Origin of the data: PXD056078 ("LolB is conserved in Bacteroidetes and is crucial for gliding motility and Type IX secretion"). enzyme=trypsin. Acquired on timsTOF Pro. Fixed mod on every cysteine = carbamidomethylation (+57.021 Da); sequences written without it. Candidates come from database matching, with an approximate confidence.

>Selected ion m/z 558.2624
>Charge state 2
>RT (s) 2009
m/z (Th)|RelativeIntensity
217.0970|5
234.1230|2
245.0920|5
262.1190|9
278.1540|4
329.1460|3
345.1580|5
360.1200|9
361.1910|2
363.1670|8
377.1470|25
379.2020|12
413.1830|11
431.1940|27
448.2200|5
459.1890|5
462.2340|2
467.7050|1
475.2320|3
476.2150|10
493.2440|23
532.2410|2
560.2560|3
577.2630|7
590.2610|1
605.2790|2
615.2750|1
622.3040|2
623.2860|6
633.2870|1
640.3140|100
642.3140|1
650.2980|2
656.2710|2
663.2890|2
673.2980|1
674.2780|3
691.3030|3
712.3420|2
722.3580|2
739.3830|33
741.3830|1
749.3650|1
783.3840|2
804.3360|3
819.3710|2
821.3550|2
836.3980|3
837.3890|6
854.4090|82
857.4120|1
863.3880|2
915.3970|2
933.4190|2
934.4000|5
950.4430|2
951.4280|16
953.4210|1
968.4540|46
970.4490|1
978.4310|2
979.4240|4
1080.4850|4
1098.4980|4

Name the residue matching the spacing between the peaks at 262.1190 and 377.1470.
That is a gap of 115.0280, so it matches aspartate (D) (residue mass 115.0269).

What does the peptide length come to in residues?
9 residues in total.

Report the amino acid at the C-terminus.
Lysine, written K.

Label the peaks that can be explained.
{"y2 +MK": 278.1540, "y3 +T": 379.2020, "y4 +N": 493.2440, "y5 +F": 640.3140, "y6 +V": 739.3830, "y7 +D": 854.4090, "y8 +N": 968.4540, "b2 +FN": 262.1190, "b3 +D": 377.1470, "b4 +V": 476.2150, "b5 +F": 623.2860, "y3-H2O": 361.1910, "y4-H2O": 475.2320, "y5-H2O": 622.3040, "y6-NH3": 722.3580, "y7-H2O": 836.3980, "y7-NH3": 837.3890, "y8-H2O": 950.4430, "y8-NH3": 951.4280, "b2-NH3": 245.0920, "b3-NH3": 360.1200, "b4-NH3": 459.1890, "b5-H2O": 605.2790, "b7-NH3": 821.3550, "a2": 234.1230, "a4": 448.2200, "int. NDV": 329.1460, "int. FNT-H2O": 345.1580, "int. FNT": 363.1670, "int. VFNT": 462.2340}

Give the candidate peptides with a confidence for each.
  FNDVFNTMK - 99%

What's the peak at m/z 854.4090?
m/z 854.4090: y7, the last 7 residues (DVFNTMK), charge 1+.

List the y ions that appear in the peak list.
y2, y3, y4, y5, y6, y7 and y8.

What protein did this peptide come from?
TonB-dependent receptor (BKM63_02635, A0A1J7CNN7), residues 745 to 753 (shared; other genes: 1).

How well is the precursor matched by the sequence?
A theoretical m/z of 558.2631 puts the error at -1.3 ppm.